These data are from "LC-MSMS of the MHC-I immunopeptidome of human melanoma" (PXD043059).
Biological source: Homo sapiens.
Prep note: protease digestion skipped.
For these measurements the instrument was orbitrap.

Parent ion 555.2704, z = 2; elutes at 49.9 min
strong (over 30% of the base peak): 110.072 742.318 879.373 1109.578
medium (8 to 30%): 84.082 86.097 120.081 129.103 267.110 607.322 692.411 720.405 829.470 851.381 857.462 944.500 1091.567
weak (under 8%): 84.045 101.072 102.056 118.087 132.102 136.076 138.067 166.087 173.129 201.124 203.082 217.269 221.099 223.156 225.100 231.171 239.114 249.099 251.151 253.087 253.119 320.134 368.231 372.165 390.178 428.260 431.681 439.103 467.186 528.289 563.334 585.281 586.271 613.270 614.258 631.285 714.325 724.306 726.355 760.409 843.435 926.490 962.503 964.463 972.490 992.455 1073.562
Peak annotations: 118.087 = y(1) +V | 231.171 = y(2) +L | 368.231 = y(3) +H | 843.435 = y(7) | 972.490 = y(8) +E | 267.110 = b(2) +HE | 467.186 = b(4) +AE | 614.258 = b(5) +F | 742.318 = b(6) +Q | 879.373 = b(7) +H | 992.455 = b(8) +L | 249.099 = b(2)-H2O | 320.134 = b(3)-H2O | 724.306 = b(6)-H2O | 431.681 = b(7)-NH3^2 | 239.114 = a(2) | 714.325 = a(6) | 851.381 = a(7) | 964.463 = a(8) | 223.156 = internal HL-CO | 251.151 = internal HL | 84.045 = Imm-E-H2O | 86.097 = Imm-L/I | 101.072 = Imm-Q | 102.056 = Imm-E | 110.072 = Imm-H | 120.081 = Imm-F
Plausible peptides:
  HEAEFQHLV	90%
Elemental formula: C50H72N14O15
Monoisotopic mass: 1108.5302 Da
Precursor error: -3.5 ppm
Intensity explained: 54%
Cleavages seen: 7 of 8
Source protein: NBAS subunit of NRZ tethering complex (NBAS, A2RRP1)
Organism: Homo sapiens
Order taken from the database: A3-E4